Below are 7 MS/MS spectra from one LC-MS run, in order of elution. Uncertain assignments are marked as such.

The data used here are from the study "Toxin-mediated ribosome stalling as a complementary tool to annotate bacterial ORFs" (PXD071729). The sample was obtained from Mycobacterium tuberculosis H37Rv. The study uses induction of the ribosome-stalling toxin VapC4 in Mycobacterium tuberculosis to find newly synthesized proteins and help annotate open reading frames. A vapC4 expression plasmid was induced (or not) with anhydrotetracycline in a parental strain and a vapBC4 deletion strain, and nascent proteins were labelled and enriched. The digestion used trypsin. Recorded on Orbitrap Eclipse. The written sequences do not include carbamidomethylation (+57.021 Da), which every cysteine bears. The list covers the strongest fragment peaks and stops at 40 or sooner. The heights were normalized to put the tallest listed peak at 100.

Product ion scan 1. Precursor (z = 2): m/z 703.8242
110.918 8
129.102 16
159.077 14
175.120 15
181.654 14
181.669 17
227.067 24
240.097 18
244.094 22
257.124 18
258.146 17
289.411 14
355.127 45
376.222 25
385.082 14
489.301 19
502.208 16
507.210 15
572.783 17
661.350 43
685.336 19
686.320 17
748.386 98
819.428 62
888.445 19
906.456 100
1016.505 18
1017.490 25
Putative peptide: EDQQSASGDLTQK
Match confidence: 99%
Monoisotopic mass: 1405.6321 Da | Protein match: Probable conserved Mce associated membrane protein (Rv0178, O07422) | Protein positions: 2-14 | Protein's organism: Mycobacterium tuberculosis
Assignments: y1-18 (129.102) | internal SA (159.077) | b2-18 (227.067) | internal DQ (244.094) | internal QQ (257.124) | y2-17 (258.146) | b3-18 (355.127) | y3 (376.222) | y4 (489.301) | y11-18(2+) (572.783) | y6 (661.350) | y7 (748.386) | y8 (819.428) | y9-18 (888.445) | y9 (906.456) | y10-18 (1016.505) | y10-17 (1017.490)

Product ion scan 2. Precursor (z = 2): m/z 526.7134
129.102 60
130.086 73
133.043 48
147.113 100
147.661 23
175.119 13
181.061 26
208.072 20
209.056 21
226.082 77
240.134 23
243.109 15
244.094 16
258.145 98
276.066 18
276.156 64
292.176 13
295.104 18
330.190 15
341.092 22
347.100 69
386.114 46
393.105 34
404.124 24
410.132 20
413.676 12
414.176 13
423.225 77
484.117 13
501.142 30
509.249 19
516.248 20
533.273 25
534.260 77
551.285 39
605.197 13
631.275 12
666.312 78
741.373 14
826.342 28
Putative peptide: none found

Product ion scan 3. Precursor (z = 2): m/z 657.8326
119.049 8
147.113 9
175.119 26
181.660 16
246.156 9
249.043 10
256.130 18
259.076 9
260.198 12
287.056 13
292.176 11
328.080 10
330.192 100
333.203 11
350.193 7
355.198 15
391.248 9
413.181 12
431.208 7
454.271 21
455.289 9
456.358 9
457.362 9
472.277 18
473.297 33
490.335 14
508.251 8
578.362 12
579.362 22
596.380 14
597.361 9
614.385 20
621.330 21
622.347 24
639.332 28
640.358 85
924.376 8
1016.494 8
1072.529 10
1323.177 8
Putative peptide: no confident match

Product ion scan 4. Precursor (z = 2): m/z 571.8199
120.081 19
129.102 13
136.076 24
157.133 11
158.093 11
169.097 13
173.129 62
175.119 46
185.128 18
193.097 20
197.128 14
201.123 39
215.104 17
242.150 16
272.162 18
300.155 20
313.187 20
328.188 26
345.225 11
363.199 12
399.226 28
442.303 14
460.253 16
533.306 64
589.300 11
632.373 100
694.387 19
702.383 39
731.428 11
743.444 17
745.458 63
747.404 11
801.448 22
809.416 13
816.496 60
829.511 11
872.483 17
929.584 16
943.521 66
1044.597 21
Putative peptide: unidentified
A peptide near this m/z would explain some peaks: VDIAIVGLSTR [z=2] - y1 (175.119) | b2 (215.104) | b3 (328.188) | y3 (363.199) | b4 (399.226) | y5 (533.306) | y6 (632.373) | y7 (745.458) | y8 (816.496) | y9 (929.584)

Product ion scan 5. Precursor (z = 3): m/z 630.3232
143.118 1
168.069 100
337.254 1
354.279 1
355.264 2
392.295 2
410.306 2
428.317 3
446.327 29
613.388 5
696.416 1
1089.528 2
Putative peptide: unassigned

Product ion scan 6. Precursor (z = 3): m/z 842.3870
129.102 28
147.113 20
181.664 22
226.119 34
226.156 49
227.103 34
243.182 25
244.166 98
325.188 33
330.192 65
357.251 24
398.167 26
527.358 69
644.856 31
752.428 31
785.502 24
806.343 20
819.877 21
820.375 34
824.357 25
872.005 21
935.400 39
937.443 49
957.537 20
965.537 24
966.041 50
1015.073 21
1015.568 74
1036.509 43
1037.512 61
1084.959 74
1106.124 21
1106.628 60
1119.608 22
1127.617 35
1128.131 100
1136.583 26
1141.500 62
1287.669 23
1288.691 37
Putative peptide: none found

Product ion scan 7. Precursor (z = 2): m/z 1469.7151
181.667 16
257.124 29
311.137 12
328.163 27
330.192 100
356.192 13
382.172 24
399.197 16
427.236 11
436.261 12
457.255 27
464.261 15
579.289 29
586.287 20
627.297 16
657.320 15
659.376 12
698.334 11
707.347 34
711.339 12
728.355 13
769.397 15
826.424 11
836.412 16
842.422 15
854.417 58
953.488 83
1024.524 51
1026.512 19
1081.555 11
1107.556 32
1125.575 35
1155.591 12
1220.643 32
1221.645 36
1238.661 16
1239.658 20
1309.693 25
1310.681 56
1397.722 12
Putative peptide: no reliable match